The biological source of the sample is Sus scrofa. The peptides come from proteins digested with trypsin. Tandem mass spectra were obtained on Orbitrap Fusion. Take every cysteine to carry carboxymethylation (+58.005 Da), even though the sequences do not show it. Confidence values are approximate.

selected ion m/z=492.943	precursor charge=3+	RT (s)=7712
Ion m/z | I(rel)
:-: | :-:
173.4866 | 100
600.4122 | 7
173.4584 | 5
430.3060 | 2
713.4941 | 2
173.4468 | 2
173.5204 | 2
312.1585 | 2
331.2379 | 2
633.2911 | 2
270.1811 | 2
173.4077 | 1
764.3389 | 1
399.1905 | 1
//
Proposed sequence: FSSPVDMLGIVLAK
Confidence in the match: 90%
Mods: none; Calculated mass: 1475.8058 Da; Intensity explained: 12%; Bond coverage: 5 of 13; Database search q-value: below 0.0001; Neutral mass: 1475.807 Da; Residues the ladder does not order: F1-D6, G9-I10, L12-K14
Peaks accounted for: 331.2379 y3, 430.3060 y4, 600.4122 y6, 633.2911 b6, 713.4941 y7, 764.3389 b7